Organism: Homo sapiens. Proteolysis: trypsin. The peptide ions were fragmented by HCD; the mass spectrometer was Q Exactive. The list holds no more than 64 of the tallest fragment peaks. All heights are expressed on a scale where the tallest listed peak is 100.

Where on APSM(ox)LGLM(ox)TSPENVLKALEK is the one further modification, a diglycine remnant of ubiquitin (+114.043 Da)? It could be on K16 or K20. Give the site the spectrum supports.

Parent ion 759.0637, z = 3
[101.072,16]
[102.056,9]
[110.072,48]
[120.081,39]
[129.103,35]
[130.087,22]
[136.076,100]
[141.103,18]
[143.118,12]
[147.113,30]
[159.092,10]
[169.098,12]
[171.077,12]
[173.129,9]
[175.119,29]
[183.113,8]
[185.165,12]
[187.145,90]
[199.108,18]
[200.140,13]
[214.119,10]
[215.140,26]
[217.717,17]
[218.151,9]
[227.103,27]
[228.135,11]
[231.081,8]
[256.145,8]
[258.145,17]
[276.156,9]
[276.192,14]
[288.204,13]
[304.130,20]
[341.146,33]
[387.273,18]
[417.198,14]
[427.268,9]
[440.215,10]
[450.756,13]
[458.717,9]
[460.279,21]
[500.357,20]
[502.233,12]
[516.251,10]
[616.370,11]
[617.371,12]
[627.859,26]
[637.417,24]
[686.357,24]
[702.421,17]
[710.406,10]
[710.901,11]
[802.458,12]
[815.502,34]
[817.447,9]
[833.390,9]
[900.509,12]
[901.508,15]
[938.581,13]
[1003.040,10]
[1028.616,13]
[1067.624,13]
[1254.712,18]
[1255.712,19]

Answer: K16 (APSM(ox)LGLM(ox)TSPENVLK(gg)ALEK). With the modification on K16 there is a fit to y1 at 147.113, y2 at 276.156 and y4 at 460.279; with it on K20 there is not.

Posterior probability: 99%
Fragment ions:
m/z 147.113: y1
m/z 276.156: y2
m/z 460.279: y4
m/z 702.421: y5
m/z 815.502: y6
m/z 1028.616: y8
m/z 1254.712: y10
m/z 627.859: y10++
m/z 169.098: b2
m/z 516.251: b5
m/z 686.357: b7
m/z 833.390: b8
m/z 129.103: y1-H2O
m/z 130.087: y1-NH3
m/z 258.145: y2-H2O
m/z 141.103: a2
m/z 228.135: a3
m/z 341.146: internal PEN
m/z 427.268: internal LK(gg)A
m/z 440.215: internal PENV
m/z 502.233: internal PSM(ox)LG
m/z 102.056: immonium E
m/z 1255.712: y10 13C